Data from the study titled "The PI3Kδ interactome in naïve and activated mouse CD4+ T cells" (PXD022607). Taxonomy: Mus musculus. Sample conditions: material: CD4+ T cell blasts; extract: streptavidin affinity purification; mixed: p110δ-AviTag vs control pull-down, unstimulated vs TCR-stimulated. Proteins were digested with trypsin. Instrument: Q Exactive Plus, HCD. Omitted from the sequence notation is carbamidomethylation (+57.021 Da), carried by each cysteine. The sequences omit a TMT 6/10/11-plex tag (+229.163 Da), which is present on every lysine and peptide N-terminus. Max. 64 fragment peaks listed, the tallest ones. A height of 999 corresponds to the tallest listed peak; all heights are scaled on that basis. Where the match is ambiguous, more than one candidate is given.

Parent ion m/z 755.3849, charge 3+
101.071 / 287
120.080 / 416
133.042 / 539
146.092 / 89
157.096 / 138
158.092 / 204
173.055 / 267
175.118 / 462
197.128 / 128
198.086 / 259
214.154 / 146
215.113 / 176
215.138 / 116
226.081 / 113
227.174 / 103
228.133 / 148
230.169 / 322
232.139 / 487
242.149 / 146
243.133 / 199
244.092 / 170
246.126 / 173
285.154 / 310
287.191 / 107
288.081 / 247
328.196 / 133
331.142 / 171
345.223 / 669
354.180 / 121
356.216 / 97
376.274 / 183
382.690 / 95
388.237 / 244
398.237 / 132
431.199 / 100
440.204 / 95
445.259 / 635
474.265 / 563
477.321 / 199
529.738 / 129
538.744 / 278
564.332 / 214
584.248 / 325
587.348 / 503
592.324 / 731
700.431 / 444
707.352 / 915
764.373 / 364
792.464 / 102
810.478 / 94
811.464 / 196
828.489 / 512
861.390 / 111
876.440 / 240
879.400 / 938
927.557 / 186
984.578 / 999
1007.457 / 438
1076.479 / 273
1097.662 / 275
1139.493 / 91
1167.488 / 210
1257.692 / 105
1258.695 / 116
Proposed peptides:
* GTGFDGDQCLGVQLLELGR (confident, 99%)
Formula: C94[13C]4H159N26[15N]O32S | Monoisotopic mass: 2263.1470 Da | Precursor error: -6.2 ppm | Explained intensity: 84% | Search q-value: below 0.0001 | Protein: WD repeat and HMG-box DNA-binding protein 1 (Wdhd1, P59328) | Residues: 583-601 | Organism: Mus musculus | Order not fixed by the main ion series: none
Fragment ions:
101.071 / 287 immonium Q
120.080 / 416 immonium F
133.042 / 539 immonium C(cam)
146.092 / 89 none
157.096 / 138 GV internal
158.092 / 204 y1-NH3
173.055 / 267 DG internal
175.118 / 462 y1
197.128 / 128 none
198.086 / 259 none
214.154 / 146 QL-CO internal
215.113 / 176 y2-NH3
215.138 / 116 LE-CO internal
226.081 / 113 none
227.174 / 103 LL internal
228.133 / 148 VQ internal
230.169 / 322 whole tag
232.139 / 487 y2
242.149 / 146 QL internal
243.133 / 199 LE internal
244.092 / 170 DQ internal
246.126 / 173 none
285.154 / 310 GVQ internal
287.191 / 107 b1
288.081 / 247 DGD internal
328.196 / 133 y3-NH3
331.142 / 171 CLG internal
345.223 / 669 y3
354.180 / 121 none
356.216 / 97 LLE internal
376.274 / 183 none
382.690 / 95 none
388.237 / 244 b2
398.237 / 132 LGVQ internal
431.199 / 100 none
440.204 / 95 none
445.259 / 635 b3
474.265 / 563 y4
477.321 / 199 none
529.738 / 129 none
538.744 / 278 none
564.332 / 214 a4
584.248 / 325 none
587.348 / 503 y5
592.324 / 731 b4
700.431 / 444 y6
707.352 / 915 b5
764.373 / 364 b6
792.464 / 102 none
810.478 / 94 y7-H2O
811.464 / 196 y7-NH3
828.489 / 512 y7
861.390 / 111 b7-H2O
876.440 / 240 none
879.400 / 938 b7
927.557 / 186 y8
984.578 / 999 y9
1007.457 / 438 b8
1076.479 / 273 none
1097.662 / 275 y10
1139.493 / 91 a9
1167.488 / 210 b9
1257.692 / 105 y11
1258.695 / 116 y11 M+1